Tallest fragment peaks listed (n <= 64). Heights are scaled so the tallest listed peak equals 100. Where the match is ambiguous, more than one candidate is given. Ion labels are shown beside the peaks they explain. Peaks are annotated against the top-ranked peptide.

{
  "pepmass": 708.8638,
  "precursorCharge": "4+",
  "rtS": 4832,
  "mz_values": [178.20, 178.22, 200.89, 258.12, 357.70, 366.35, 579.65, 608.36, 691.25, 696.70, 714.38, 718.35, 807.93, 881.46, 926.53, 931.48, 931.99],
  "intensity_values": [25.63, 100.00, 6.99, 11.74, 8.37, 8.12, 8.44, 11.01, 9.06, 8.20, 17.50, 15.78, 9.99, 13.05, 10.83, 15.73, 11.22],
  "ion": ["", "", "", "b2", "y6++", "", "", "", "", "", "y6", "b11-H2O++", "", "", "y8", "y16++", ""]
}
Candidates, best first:
1) AWELTQK[+114.0429]TFAYTNHTVLPEALER [possible]
Precursor neutral mass: 2831.426 Da

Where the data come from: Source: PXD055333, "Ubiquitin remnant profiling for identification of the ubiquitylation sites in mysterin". Species of origin: Homo sapiens. Proteins were subjected to digestion with trypsin. Fragmentation was carried out by HCD, with Orbitrap Fusion Lumos as the instrument.